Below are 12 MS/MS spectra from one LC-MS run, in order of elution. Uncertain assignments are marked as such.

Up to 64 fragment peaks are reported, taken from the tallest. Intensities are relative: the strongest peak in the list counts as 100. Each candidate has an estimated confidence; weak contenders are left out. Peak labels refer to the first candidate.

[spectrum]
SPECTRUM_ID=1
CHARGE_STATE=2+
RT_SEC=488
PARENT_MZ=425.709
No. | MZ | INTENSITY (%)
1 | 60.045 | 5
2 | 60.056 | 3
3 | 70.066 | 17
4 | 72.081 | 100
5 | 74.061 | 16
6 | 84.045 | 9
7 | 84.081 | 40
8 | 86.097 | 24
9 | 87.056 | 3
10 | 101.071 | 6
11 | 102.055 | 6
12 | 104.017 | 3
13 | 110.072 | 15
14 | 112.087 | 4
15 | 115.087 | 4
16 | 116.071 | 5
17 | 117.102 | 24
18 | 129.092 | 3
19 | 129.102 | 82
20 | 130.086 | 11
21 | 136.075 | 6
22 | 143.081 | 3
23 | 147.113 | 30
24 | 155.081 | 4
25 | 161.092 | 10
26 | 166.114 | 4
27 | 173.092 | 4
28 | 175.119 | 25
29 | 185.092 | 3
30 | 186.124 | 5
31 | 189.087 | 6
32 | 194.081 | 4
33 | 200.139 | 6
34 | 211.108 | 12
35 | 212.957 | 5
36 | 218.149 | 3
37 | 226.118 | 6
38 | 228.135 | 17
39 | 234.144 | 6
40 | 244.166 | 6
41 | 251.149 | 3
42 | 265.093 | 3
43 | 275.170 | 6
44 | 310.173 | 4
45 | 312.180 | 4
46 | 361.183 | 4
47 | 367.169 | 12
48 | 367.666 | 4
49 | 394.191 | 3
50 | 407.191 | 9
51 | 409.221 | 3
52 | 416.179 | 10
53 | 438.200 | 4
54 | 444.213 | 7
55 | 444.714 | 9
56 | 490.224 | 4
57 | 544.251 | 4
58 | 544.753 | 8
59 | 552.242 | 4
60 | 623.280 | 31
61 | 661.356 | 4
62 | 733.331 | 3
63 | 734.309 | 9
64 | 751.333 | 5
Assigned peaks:
Imm-V: 72.081
Imm-Q-NH3: 84.045
Imm-K-NH3: 84.081
Imm-N: 87.056
Imm-Q: 101.071
y1-H2O: 129.102
y1-NH3: 130.086
y1: 147.113
a2: 200.139
b2-NH3: 211.108
y2: 218.149
b2: 228.135
y3: 275.170
y7-NH3²⁺: 367.666
y4: 438.200
y5: 552.242
y6: 623.280
y7-NH3: 734.309
y7: 751.333
Likeliest peptide: VQANM[Dioxidation]GAK 0.90
Theoretical neutral mass: 849.4015 Da | Share of listed intensity explained: 54% | Bond coverage: 7 of 7 | Observed mass: 849.403 Da

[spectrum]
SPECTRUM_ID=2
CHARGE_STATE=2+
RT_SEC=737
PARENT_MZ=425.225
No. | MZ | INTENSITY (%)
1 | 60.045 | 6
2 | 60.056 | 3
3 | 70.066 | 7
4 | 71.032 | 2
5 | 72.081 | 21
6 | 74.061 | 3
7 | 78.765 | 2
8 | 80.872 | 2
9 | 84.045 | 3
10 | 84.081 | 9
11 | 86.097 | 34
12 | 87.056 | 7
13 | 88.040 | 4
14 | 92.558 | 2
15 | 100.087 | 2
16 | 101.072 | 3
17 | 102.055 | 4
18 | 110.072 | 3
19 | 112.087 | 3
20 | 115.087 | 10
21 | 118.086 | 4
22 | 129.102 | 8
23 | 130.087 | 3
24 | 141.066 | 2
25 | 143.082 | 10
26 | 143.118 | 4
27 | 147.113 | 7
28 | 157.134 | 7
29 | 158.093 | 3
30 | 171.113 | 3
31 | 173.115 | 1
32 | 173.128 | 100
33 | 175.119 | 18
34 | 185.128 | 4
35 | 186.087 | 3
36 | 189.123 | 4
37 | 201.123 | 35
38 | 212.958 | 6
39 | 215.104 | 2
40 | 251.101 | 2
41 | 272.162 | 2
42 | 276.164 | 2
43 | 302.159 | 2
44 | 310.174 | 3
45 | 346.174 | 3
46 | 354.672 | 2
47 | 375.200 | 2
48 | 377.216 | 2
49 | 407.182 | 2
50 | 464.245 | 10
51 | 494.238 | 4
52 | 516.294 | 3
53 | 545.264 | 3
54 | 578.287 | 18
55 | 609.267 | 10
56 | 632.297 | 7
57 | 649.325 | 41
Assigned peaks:
a1: 60.045
Imm-T: 74.061
Imm-L/I: 86.097
Imm-N: 87.056
Imm-R-NH3: 112.087
int LA-CO: 157.134
y1-NH3: 158.093
a2: 173.128
y1: 175.119
int LA: 185.128
int AN: 186.087
b2: 201.123
b3: 272.162
y2: 276.164
y3: 377.216
y4: 464.245
y5: 578.287
y6-NH3: 632.297
y6: 649.325
Likeliest peptide: SLANSTTR 0.99
Theoretical neutral mass: 848.4352 Da | Share of listed intensity explained: 64% | Bond coverage: 6 of 7 | Observed mass: 848.435 Da

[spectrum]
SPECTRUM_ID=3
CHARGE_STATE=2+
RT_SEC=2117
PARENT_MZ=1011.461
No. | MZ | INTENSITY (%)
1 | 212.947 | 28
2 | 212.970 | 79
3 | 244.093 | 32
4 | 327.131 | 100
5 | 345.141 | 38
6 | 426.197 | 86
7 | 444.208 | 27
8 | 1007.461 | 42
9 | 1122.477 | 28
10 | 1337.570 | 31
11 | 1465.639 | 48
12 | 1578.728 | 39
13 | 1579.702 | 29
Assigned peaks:
b2: 244.093
b3-H2O: 327.131
b3: 345.141
b4-H2O: 426.197
b4: 444.208
y9: 1007.461
y10: 1122.477
y12: 1337.570
y13: 1465.639
y14: 1578.728
Likeliest peptide: DQTVIQNTDGNNNEAW[Trp->Kynurenin]AK 0.35
Observed mass: 2020.907 Da

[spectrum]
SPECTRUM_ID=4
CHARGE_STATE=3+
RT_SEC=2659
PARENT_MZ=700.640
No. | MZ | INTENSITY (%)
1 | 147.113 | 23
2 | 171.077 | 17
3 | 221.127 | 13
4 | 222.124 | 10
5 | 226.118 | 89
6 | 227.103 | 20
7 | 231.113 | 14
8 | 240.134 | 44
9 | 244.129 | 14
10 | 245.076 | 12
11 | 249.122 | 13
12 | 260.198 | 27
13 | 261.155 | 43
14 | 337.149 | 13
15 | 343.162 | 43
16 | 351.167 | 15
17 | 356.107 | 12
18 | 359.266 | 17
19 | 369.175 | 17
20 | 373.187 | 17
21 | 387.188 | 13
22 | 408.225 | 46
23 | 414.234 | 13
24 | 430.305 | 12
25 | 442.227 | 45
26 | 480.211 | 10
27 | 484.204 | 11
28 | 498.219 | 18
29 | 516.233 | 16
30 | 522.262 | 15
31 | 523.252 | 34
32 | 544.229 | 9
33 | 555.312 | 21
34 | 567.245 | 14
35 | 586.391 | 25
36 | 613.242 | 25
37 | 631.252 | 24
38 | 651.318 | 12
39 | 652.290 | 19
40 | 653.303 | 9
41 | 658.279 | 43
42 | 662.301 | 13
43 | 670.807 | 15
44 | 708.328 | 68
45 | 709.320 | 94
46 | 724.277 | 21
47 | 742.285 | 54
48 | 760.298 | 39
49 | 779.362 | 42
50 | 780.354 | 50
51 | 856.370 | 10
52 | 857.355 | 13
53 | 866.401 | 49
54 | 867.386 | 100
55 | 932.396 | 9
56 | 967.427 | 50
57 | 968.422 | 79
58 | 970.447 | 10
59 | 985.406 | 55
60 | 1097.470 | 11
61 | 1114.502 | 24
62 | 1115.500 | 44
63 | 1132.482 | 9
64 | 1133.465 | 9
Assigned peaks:
y1: 147.113
int FT-CO: 221.127
int PQ: 226.118
int EP: 227.103
int FT-H2O: 231.113
b2-H2O: 240.134
y2-NH3: 244.129
int ED: 245.076
int FT: 249.122
y2: 261.155
b3-H2O: 369.175
int PQF: 373.187
b3: 387.188
y3: 408.225
b8-H2O²⁺: 484.204
b4-H2O: 498.219
b4: 516.233
y4: 523.252
b5-H2O: 613.242
b5: 631.252
y5: 652.290
y12-NH3²⁺: 662.301
y12²⁺: 670.807
y6: 709.320
b6-H2O: 742.285
b6: 760.298
y7: 780.354
b7: 857.355
y8: 867.386
y9: 968.422
b8: 985.406
y10: 1115.500
b9: 1132.482
Likeliest peptide: EKEEDEPQFTSAGEN[Deamidated]FNK 0.98
Theoretical neutral mass: 2098.8967 Da | Share of listed intensity explained: 61% | Bond coverage: 15 of 17 | Observed mass: 2098.898 Da

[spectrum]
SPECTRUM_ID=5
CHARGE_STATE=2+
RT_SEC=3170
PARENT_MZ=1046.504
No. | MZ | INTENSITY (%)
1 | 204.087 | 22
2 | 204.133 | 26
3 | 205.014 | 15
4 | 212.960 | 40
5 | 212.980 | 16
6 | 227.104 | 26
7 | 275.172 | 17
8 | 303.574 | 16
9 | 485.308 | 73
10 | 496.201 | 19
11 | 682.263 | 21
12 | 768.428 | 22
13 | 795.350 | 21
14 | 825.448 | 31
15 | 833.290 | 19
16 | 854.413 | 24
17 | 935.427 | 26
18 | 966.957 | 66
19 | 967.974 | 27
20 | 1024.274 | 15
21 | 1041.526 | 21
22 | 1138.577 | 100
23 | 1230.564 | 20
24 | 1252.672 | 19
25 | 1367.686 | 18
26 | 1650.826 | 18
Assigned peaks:
y2: 204.133
int PE: 227.104
y3: 275.172
y5: 485.308
int PEGPD: 496.201
y8: 768.428
y9: 825.448
y20²⁺: 966.957
y11: 1041.526
y12: 1138.577
Likeliest peptide: GTPEGPDADLPSEGPGEPLAGK with an M+1 precursor 0.90
Theoretical neutral mass: 2089.9804 Da | Share of listed intensity explained: 54% | Bond coverage: 8 of 21 | Observed mass: 2090.993 Da (M+1 peak)

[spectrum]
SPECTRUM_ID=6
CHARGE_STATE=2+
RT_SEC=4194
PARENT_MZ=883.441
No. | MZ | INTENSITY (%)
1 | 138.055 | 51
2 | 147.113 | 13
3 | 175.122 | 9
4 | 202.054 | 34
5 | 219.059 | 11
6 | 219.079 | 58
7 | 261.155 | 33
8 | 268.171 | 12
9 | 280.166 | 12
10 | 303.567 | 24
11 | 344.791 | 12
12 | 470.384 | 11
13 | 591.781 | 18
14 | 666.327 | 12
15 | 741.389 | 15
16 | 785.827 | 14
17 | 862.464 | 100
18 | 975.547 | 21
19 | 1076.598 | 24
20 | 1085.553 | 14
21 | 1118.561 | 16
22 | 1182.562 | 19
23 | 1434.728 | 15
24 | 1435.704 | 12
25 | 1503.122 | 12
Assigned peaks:
y1: 147.113
b2: 219.079
y3: 261.155
y8: 862.464
y9: 975.547
y10: 1076.598
y13: 1434.728
Likeliest peptide: AM[Oxidation]IDNETLPVEYLGGK 0.90
Theoretical neutral mass: 1764.8604 Da | Share of listed intensity explained: 46% | Bond coverage: 7 of 15 | Observed mass: 1764.867 Da

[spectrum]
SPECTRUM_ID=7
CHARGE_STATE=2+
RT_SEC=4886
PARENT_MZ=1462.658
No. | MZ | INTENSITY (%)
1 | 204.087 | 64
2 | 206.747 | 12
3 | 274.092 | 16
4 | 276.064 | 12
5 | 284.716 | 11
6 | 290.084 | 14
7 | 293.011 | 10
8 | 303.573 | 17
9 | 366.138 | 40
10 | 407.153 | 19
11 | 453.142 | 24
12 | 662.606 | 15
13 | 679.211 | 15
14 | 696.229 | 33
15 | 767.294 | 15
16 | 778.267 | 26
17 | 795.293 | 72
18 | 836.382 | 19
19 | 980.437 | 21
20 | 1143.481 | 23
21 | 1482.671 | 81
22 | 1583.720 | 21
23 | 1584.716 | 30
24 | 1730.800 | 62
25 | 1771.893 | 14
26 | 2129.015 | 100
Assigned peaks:
b2: 290.084
int YEN: 407.153
b3: 453.142
b5-NH3: 679.211
b5: 696.229
b6-NH3: 778.267
b6: 795.293
y7: 836.382
y9: 980.437
y10: 1143.481
y13: 1482.671
y14: 1583.720
y14 iso1: 1584.716
y15: 1730.800
y19: 2129.015
Likeliest peptide: C[Propionamide]DYENVPTTVFTPLEYGSC[Propionamide]GLSEEK with an M+1 precursor 0.90
Theoretical neutral mass: 2922.2939 Da | Share of listed intensity explained: 71% | Bond coverage: 10 of 24 | Observed mass: 2923.301 Da (M+1 peak)

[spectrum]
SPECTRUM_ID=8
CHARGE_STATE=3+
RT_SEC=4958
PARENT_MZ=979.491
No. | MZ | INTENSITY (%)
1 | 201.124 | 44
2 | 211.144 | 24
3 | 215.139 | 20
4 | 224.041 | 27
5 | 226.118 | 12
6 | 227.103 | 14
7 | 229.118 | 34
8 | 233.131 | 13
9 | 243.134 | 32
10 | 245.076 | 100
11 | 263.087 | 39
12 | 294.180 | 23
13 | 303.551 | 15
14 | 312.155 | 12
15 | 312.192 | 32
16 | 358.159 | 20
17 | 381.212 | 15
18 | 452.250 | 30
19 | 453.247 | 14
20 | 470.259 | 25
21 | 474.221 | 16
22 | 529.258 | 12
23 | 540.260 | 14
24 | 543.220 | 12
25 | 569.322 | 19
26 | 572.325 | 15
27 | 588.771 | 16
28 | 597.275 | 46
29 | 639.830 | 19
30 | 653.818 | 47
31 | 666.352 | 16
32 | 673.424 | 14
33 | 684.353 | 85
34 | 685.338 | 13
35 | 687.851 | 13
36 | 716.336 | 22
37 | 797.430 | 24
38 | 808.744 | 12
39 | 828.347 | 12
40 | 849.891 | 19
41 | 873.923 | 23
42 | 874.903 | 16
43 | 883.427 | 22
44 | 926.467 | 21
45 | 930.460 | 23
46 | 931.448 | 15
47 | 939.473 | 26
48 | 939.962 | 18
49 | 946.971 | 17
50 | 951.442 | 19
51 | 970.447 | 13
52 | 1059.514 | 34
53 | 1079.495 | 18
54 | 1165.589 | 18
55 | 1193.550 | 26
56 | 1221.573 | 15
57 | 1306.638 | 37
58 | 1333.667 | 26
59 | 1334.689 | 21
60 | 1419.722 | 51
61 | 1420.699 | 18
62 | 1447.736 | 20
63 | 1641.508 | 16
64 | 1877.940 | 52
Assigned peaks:
int LS: 201.124
int LP: 211.144
a2: 215.139
int DL: 229.118
b2: 243.134
y2-H2O: 245.076
y2: 263.087
int PIT-H2O: 294.180
int PIT: 312.192
y3-H2O: 358.159
int PITSA: 470.259
b10²⁺: 540.260
b11-NH3²⁺: 588.771
b11²⁺: 597.275
b12²⁺: 653.818
b17-H2O²⁺: 873.923
b18-H2O²⁺: 930.460
b18²⁺: 939.473
b9: 951.442
y10: 1059.514
b10: 1079.495
b23-NH3²⁺: 1165.589
b11: 1193.550
b12: 1306.638
b13: 1419.722
b18: 1877.940
Likeliest peptide: LEGTNVHEAQNILSNSGLPITSAVDLED 0.90
Theoretical neutral mass: 2935.4411 Da | Share of listed intensity explained: 54% | Bond coverage: 8 of 27 | Observed mass: 2935.451 Da

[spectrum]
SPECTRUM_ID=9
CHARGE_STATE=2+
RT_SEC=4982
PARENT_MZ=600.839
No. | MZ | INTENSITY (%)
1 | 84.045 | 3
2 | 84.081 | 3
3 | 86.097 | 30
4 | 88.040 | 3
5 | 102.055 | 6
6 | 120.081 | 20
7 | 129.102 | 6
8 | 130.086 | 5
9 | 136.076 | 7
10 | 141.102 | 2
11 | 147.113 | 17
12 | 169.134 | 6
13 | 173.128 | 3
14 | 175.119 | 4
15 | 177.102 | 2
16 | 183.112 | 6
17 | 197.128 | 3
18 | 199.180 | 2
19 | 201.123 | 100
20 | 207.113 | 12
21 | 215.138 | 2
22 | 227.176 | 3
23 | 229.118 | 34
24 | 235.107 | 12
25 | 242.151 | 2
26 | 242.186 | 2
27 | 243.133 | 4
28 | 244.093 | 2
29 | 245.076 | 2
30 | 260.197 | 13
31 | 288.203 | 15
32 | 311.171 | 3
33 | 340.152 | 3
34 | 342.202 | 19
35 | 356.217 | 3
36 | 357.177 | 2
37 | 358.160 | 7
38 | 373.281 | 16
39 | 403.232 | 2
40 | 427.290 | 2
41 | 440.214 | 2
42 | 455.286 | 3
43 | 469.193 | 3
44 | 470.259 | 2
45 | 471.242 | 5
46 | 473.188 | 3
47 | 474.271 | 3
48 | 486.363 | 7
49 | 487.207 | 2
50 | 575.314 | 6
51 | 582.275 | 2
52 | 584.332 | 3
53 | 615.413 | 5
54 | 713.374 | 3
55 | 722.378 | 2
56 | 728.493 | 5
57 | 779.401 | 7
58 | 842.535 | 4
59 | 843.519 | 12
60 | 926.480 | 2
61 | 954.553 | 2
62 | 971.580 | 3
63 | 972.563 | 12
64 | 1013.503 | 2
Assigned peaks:
Imm-E-H2O: 84.045
Imm-K-NH3: 84.081
Imm-L/I: 86.097
a1: 88.040
Imm-E: 102.055
y1-H2O: 129.102
y1-NH3: 130.086
y1: 147.113
int IL-CO: 199.180
a2: 201.123
int LE-CO: 215.138
int IL: 227.176
b2: 229.118
y2-H2O: 242.186
int LE: 243.133
int ED: 245.076
y2: 260.197
b3-H2O: 340.152
int LQ[Deamidated]I: 356.217
b3: 358.160
y3: 373.281
int LEDL: 471.242
b4: 473.188
y4: 486.363
int EDLQ[Deamidated]: 487.207
y5: 615.413
y6: 728.493
y7: 843.519
y8-H2O: 954.553
y8: 972.563
Likeliest peptide: DLEDLQ[Deamidated]ILIK 0.99
Theoretical neutral mass: 1199.6649 Da | Share of listed intensity explained: 65% | Bond coverage: 8 of 9 | Observed mass: 1199.663 Da

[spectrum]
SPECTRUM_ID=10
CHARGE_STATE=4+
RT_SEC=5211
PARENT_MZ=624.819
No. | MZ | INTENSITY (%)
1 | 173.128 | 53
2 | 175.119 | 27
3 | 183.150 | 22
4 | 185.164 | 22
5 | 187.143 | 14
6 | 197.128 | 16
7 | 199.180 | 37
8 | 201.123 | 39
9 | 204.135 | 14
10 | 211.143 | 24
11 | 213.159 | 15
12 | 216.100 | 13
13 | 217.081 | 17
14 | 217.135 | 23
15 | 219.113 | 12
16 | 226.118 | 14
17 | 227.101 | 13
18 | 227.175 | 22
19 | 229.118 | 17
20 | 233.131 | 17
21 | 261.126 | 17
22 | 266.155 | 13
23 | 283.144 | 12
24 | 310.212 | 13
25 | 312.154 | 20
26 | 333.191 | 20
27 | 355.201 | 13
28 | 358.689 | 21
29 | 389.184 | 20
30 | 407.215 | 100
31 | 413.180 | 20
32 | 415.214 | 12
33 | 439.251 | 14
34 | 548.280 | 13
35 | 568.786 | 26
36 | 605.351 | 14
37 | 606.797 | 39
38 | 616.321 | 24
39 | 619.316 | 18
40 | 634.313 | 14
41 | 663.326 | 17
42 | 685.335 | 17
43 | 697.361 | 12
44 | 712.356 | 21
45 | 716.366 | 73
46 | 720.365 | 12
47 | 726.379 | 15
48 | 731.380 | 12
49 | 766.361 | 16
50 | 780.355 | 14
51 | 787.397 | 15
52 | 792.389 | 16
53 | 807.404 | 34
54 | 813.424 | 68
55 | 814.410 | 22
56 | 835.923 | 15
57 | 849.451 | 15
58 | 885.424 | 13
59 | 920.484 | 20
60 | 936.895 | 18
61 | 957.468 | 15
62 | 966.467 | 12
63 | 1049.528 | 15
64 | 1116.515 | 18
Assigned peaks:
b2-CH4SO: 197.128
a2: 233.131
b2: 261.126
int PLV: 310.212
y2: 333.191
y6²⁺: 358.689
b3: 389.184
y7²⁺: 407.215
int PWE: 413.180
int EPLV: 439.251
y4: 548.280
b9²⁺: 606.797
y5: 619.316
b10²⁺: 663.326
y6: 716.366
y7: 813.424
Likeliest peptide: M[Oxidation]IQWKPWEPLVEEPPASQWK with an M+1 precursor 0.90
Theoretical neutral mass: 2494.2355 Da | Share of listed intensity explained: 35% | Bond coverage: 9 of 19 | Observed mass: 2495.247 Da (M+1 peak)

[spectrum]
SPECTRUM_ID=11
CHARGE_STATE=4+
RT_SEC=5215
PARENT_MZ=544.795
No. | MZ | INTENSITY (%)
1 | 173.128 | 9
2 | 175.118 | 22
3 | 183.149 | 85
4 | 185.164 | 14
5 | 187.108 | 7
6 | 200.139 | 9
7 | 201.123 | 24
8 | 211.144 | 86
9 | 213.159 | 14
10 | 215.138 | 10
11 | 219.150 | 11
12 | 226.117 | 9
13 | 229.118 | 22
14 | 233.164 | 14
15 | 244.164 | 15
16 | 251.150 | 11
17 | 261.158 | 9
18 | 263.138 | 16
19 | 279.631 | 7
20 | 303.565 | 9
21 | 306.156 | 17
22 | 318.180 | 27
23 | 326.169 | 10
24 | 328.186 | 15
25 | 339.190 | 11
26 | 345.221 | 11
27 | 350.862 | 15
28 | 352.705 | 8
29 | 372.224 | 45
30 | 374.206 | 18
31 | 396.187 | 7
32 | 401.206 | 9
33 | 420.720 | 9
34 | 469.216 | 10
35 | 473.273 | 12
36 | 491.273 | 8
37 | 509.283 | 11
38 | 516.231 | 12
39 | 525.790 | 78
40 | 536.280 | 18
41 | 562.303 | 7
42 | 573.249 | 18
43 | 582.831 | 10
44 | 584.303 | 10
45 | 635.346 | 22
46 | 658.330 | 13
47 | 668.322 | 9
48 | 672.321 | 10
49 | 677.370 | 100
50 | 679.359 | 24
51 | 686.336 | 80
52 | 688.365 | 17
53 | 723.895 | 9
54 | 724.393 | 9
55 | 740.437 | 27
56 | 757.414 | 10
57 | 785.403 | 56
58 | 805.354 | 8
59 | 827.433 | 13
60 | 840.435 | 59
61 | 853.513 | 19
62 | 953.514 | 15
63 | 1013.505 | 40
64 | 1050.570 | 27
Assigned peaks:
int LP-CO: 183.149
int IV-CO: 185.164
int LD-CO: 201.123
int LP: 211.144
int IV: 213.159
int PQ: 226.117
int LD: 229.118
a2: 244.164
int PAH: 306.156
int DLP: 326.169
int VLD: 328.186
y6²⁺: 339.190
y9³⁺: 350.862
y3: 372.224
int PLY: 374.206
b3: 401.206
y7²⁺: 420.720
int YPAH: 469.216
y4-H2O: 491.273
y4: 509.283
b4: 516.231
y9²⁺: 525.790
b5: 573.249
b6-H2O: 668.322
y6: 677.370
int PLYPAH: 679.359
b6: 686.336
b7: 785.403
y7: 840.435
y8: 953.514
b9: 1013.505
y9: 1050.570
Likeliest peptide: KE[Methyl]EDGIVLDLPLYPAHPQK 0.45 / KEE[Methyl]DGIVLDLPLYPAHPQK 0.45
Observed mass: 2175.151 Da

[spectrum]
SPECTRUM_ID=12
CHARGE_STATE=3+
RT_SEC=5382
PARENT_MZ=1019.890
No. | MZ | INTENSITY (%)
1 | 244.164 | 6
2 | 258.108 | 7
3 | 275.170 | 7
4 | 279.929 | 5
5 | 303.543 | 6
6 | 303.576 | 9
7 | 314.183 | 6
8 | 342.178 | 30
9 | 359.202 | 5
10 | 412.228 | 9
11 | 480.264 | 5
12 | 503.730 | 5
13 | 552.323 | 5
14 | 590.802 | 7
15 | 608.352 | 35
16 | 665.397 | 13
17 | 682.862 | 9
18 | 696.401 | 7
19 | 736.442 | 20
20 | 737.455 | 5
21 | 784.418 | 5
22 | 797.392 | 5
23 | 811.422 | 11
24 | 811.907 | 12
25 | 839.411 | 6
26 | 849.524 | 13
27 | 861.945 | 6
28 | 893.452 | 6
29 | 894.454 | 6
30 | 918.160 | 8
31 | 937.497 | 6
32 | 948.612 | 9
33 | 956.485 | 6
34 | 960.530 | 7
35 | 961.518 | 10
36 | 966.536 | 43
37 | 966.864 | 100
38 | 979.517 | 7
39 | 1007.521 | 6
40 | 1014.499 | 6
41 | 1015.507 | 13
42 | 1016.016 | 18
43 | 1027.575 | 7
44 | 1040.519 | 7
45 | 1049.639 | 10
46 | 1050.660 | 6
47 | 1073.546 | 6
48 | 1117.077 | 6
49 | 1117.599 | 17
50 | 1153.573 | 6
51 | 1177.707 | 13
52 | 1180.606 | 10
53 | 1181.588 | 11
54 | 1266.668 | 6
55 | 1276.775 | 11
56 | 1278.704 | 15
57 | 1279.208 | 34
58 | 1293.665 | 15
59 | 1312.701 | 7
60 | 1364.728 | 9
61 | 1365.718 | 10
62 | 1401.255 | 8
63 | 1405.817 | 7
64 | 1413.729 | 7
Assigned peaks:
y2: 275.170
int PPF: 342.178
y3: 412.228
y5: 608.352
int PPFPLI: 665.397
y6: 736.442
y7: 849.524
b10-NH3: 1007.521
y9: 1049.639
y20²⁺: 1117.077
y10: 1177.707
y11: 1276.775
y23²⁺: 1278.704
y23²⁺ iso1: 1279.208
y12: 1405.817
Likeliest peptide: ASPPFPLISNAQDLAQEVQTVLKPVHQK with an M+2 precursor 0.40 / ASPPFPLISN[Deamidated]AQDLAQEVQTVLKPVHQK with an M+1 precursor 0.35 / ASPPFPLISNAQ[Deamidated]DLAQEVQTVLKPVHQK with an M+1 precursor 0.05 / ASPPFPLISNAQDLAQ[Deamidated]EVQTVLKPVHQK with an M+1 precursor 0.05
Observed mass: 3056.648 Da (M+2 peak)

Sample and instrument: The sample under study is from Bos taurus. Sample details: strain: German Holstein; material: kidney cortex and medulla; medium: total mixed ration, 15% crude protein. Protease for the digest: trypsin. For these measurements the instrument was Q Exactive HF.